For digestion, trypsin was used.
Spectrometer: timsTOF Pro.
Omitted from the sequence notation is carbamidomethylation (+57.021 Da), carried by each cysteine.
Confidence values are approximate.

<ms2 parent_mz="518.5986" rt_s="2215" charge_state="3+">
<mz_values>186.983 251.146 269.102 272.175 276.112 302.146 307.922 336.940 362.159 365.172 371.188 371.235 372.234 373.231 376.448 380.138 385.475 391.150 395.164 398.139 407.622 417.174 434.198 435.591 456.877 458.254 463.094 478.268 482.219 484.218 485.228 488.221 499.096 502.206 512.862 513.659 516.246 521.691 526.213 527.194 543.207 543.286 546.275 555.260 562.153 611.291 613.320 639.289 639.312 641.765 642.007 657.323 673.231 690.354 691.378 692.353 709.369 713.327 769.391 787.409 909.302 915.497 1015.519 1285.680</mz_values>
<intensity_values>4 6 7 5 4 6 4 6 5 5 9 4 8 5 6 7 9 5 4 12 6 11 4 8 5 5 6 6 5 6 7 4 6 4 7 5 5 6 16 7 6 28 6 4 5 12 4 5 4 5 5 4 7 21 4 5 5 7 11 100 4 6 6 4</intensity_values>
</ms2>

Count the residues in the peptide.
13 amino acid residues.

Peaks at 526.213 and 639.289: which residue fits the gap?
For a gap of 113.076, the match is leucine or isoleucine (L/I), with residue mass 113.084.

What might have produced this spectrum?
- HMEQLKPFGDVPR - confident, 99%

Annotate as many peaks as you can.
y7 (787.409), y5 (543.286), y6 (690.354), b4 (526.213), a5 (611.291), int PFGD (417.174), y7-H2O (769.391), b3-H2O (380.138), b2 (269.102), int PFG (302.146), y8 (915.497), y8 2+ (458.254), y2 (272.175), int PFGDV (516.246), b5 (639.289), y3 (371.235), y11 (1285.680)

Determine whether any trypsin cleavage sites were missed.
No, none.

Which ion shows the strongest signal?
What appears at m/z 787.409 is y7, namely the last 7 residues (PFGDVPR), charge 1+.